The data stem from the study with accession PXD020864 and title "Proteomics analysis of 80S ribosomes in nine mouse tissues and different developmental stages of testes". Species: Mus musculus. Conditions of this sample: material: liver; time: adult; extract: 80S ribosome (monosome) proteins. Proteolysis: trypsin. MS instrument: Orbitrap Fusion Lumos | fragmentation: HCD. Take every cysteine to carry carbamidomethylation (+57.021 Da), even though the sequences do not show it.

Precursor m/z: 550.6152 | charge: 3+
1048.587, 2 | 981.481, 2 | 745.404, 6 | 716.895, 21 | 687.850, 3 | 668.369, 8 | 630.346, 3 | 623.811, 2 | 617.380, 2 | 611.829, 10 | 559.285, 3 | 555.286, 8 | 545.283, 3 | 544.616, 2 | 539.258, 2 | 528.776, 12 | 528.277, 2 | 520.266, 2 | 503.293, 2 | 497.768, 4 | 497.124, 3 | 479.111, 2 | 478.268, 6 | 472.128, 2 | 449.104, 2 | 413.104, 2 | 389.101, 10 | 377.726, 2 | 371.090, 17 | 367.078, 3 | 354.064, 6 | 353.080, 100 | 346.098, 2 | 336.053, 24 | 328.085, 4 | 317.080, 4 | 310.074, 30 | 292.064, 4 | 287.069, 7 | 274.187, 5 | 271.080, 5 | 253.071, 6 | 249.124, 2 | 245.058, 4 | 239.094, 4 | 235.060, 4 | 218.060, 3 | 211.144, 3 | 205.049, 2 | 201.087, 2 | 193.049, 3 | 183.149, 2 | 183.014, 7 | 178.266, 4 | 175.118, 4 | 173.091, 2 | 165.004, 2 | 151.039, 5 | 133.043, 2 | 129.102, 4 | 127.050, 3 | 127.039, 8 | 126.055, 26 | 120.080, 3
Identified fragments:
y1 175.12
y2 274.19
y8(2+) 497.77
y9(2+) 555.29
y10(2+) 611.83
y11(2+) 668.37
y12(2+) 716.90
y12(3+) 478.27
y13(2+) 745.40
b2 218.06
a1 133.04
precursor-18(3+) 544.62
Putative peptide: CGPLIDLCRGPHVR
Confidence in the match: 99%
Modified residues: only the fixed ones
Formula: C69H116N24O19S2
Calculated monoisotopic mass: 1648.8290 Da
Share of listed intensity explained: 18%
Bonds covered: 8 of 13
From protein: Threonine--tRNA ligase 1, cytoplasmic (Tars1, Q9D0R2)
Position in protein: 253-266
Organism: Mus musculus
Residues the ladder does not order: L7-H12